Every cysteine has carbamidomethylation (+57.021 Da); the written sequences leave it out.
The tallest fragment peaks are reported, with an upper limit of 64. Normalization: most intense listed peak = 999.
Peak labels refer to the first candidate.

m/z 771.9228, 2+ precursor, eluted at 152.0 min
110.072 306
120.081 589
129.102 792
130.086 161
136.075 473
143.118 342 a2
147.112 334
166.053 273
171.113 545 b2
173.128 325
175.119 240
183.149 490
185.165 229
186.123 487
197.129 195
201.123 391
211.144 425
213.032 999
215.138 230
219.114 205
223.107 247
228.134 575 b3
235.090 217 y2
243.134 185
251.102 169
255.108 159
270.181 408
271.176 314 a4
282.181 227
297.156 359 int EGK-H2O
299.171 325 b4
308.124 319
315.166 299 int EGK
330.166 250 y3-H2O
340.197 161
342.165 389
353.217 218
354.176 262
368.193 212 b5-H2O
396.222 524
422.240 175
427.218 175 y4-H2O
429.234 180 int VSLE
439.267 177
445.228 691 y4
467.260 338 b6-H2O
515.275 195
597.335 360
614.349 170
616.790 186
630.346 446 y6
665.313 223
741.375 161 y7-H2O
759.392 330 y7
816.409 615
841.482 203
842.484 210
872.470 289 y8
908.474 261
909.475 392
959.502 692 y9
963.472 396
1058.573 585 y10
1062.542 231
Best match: LGGASVVSLEGKPLTD
Conf.: near certain
PTMs: none
Monoisotopic mass: 1541.8301 Da
Precursor mass error: +0.6 ppm
Cleavages seen: 10 of 15
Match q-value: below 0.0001
Protein: Cofilin-1 (cfl1, Q6TH32)
Protein positions: 150-165
Precursor neutral mass: 1541.831 Da

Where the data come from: This one is from Danio rerio. TCA precipitation, PreOmics iST tryptic digestion, C18 nanoLC (180 min gradient), Q Exactive Plus DDA top10 positive mode, label-free spectral counts. Sample conditions: material: whole brain homogenate. The protein sample was treated with trypsin for digestion.